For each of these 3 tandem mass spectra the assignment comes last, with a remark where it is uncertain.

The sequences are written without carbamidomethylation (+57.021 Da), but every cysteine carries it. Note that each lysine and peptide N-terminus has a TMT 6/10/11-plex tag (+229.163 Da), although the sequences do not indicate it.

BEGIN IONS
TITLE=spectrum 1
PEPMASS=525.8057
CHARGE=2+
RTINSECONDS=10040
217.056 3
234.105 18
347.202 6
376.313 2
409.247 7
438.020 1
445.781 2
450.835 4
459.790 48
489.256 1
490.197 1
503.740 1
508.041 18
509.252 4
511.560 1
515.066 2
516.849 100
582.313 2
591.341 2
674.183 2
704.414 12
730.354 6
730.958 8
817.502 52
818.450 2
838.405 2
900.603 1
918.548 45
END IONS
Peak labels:
234.105	y2+
347.202	y3+
591.341	b3+
704.414	b4+
817.502	b5+
918.548	b6+
Sequences that fit:
  FVDILTN (0.98)
Modifications: only the fixed ones
Calculated monoisotopic mass: 1049.5960 Da
Explained intensity: 38%
Bond coverage: 4 of 6
Source protein: Isoleucine--tRNA ligase, cytoplasmic (IARS1, P41252)

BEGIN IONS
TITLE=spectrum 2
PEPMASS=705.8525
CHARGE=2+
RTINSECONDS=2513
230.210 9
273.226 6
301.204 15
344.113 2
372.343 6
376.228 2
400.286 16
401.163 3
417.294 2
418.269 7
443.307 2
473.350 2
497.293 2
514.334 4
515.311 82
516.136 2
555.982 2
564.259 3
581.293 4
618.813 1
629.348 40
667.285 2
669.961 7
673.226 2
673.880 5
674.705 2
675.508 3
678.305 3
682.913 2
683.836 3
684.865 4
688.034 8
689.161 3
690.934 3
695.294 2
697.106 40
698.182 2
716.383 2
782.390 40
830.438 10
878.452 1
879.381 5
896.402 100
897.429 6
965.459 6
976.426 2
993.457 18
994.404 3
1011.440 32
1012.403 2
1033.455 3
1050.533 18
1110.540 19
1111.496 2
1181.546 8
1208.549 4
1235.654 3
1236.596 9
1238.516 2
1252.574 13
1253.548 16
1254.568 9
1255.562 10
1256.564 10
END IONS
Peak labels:
273.226	a1+
301.204	b1+
400.286	b2+
497.293	b3-H2O+
515.311	b3+
564.259	y4-NH3+
581.293	y4+
629.348	b4+
678.305	y5-NH3+
716.383	b5+
782.390	y6+
830.438	b6+
879.381	y7-NH3+
896.402	y7+
976.426	b7-NH3+
993.457	b7+
994.404	y8-NH3+
1011.440	y8+
1033.455	b8-NH3+
1050.533	b8+
1110.540	y9+
1236.596	b9+
Sequences that fit:
  AVN(+0.98)NSNYGWR (0.90)
  AVNN(+0.98)SNYGWR (0.10)
Same sequence; the site is what is uncertain.
Modifications: deamidation on N3
Calculated monoisotopic mass: 1409.6891 Da
Explained intensity: 66%
Bond coverage: 9 of 9
Source protein: THO complex subunit 1 (THOC1, Q96FV9)

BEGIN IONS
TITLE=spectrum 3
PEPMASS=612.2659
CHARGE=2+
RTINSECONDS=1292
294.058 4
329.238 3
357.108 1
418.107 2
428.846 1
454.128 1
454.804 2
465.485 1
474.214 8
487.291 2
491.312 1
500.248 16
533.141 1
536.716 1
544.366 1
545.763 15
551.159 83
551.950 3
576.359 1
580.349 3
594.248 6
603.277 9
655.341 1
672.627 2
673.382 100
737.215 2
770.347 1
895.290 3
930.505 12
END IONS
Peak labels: nothing assigned
Sequences that fit: none found

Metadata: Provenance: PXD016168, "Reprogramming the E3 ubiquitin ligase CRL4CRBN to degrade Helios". The sample under study is from Homo sapiens. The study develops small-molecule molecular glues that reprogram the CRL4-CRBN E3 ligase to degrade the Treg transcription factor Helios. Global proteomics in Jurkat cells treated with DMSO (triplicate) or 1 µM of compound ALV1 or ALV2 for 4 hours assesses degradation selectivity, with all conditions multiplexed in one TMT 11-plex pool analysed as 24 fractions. Conditions of this sample: run type: fraction series; strain: Jurkat; material: cells; health: T-cell acute lymphoblastic leukemia cell line; time: 4 hours; tmt channels: vehicle (DMSO) x3, ALV1 1 µM, ALV2 1 µM; fraction: 7. The protease used was trypsin. Fragmentation by CID; spectra measured on Orbitrap Fusion Lumos.